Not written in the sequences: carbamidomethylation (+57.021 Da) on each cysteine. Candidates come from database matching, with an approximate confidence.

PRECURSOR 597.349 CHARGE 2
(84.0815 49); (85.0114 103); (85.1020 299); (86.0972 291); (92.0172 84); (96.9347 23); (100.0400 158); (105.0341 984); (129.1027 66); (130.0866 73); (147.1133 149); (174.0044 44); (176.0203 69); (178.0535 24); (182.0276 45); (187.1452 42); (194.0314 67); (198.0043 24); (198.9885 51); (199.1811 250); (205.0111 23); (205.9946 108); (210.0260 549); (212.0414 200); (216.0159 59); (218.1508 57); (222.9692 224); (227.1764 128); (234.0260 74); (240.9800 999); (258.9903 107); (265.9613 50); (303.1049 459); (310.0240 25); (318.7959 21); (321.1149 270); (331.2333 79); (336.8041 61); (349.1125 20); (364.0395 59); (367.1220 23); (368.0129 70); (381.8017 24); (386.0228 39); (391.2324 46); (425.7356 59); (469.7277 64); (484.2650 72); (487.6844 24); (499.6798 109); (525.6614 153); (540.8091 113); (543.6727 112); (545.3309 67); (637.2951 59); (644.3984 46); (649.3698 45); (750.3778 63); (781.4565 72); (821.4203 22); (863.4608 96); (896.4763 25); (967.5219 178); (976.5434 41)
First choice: ILADHVVDLAK
Assignment confidence: 99%
Not ruled out: none close
Modifications: none | Molecular formula: C54H92N14O16 | Calculated monoisotopic mass: 1192.6816 Da | Matched intensity: 24% | Bond coverage: 9 of 10 | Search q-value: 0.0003 | Observed mass: 1192.683 Da | Order taken from the database: V7-D8
Fragment annotation:
* 84.0815 = imm. K-17
* 86.0972 = imm. L/I
* 129.1027 = y1-18
* 130.0866 = y1-17
* 147.1133 = y1
* 199.1811 = a2
* 218.1508 = y2
* 227.1764 = b2
* 331.2333 = y3
* 391.2324 = y7^2
* 484.2650 = y9^2
* 540.8091 = y10^2
* 545.3309 = y5
* 644.3984 = y6
* 649.3698 = b6
* 781.4565 = y7
* 863.4608 = b8
* 896.4763 = y8
* 967.5219 = y9
* 976.5434 = b9

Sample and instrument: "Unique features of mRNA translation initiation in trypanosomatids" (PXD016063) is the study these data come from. Species in the dataset: Leishmania tarentolae and Trypanosoma cruzi strain CL Brener. Digest: trypsin. Spectra from Q Exactive.